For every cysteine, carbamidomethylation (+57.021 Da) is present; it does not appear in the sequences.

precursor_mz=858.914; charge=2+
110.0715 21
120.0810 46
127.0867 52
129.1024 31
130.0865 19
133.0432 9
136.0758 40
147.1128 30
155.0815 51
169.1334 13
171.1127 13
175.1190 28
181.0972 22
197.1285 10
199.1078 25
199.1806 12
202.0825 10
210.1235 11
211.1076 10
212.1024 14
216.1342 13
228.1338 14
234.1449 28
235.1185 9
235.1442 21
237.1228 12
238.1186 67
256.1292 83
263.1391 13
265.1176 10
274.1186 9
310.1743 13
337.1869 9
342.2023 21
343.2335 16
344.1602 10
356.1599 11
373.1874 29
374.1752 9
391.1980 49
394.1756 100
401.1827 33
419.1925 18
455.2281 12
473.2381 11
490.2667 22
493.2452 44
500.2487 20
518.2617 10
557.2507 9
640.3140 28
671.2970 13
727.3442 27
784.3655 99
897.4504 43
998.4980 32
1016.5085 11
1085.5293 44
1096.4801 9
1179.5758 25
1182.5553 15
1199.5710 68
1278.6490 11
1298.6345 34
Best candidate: GPTYVNSTIGSFVCSK
Estimated confidence: 99%
PTMs: only the fixed ones; Molecular formula: C75H117N19O25S; Cleavages seen: 14 of 15; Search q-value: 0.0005
What each peak is:
- 120.0810: immonium F
- 127.0867: a2
- 129.1024: y1-H2O
- 130.0865: y1-NH3
- 133.0432: immonium C(cam)
- 136.0758: immonium Y
- 147.1128: y1
- 155.0815: b2
- 171.1127: internal IG
- 181.0972: internal PT-H2O
- 199.1078: internal PT
- 202.0825: internal NS
- 216.1342: y2-H2O
- 228.1338: a3
- 234.1449: y2
- 235.1442: internal YV-CO
- 237.1228: internal TY-CO
- 238.1186: b3-H2O
- 256.1292: b3
- 263.1391: internal YV
- 265.1176: internal TY
- 391.1980: a4
- 394.1756: y3
- 401.1827: b4-H2O
- 419.1925: b4
- 490.2667: a5
- 493.2452: y4
- 500.2487: b5-H2O
- 518.2617: b5
- 640.3140: y5
- 727.3442: y6
- 784.3655: y7
- 897.4504: y8
- 998.4980: y9
- 1085.5293: y10
- 1182.5553: y11-NH3
- 1199.5710: y11
- 1298.6345: y12

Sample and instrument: Species in the dataset: Spodoptera frugiperda and Trichoplusia ni. Sample conditions: strain: Sf21; material: cells; extract: tryptic peptides, high pH reversed-phase prefractionated; method: MaxQuant Andromeda peak list, HCD FTMS. The proteins were cleaved with trypsin. Processing: isotope clusters collapsed and converted to charge 1; other peaks left as measured.